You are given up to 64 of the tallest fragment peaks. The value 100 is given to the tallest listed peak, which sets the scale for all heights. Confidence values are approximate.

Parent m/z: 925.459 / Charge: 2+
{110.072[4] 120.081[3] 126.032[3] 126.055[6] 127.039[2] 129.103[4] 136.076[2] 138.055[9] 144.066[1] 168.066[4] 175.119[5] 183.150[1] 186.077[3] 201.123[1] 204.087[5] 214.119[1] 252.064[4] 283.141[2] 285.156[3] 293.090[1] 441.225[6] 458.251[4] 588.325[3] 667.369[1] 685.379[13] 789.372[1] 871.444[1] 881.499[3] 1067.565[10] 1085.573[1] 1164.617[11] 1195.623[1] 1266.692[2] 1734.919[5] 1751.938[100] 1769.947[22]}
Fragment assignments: 120.081 [Imm-F], 175.119 [y1+], 214.119 [b2+], 285.156 [b3+], 441.225 [y3-NH3+], 458.251 [y3+], 588.325 [b5+], 667.369 [b6-H2O+], 685.379 [b6+], 871.444 [y7+], 881.499 [b8-H3PO4+], 1067.565 [b10-H3PO4+], 1164.617 [y10-H3PO4+], 1195.623 [b11-H3PO4+]
Putative peptide: VNAFRPLT(ph)ADQVPWR
Confidence in the match: 0.99
Also possible: nothing close
Modified residues: phosphorylation on T8 | Chemical formula: C81H125N24O24P | Matched intensity: 26% | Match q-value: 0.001 | Protein match: EF-hand domain-containing protein (A0A913X465) | Location: 52-66 | Neutral mass: 1848.903 Da

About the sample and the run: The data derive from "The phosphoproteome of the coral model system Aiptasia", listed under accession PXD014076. Sample: Exaiptasia diaphana. Conditions of this sample: material: whole anemones; extract: TiO2 phosphopeptide enrichment after high pH fractionation. Enzymatic digestion was performed using trypsin. Fragments with a clear isotope pattern were recalculated as singly charged ions.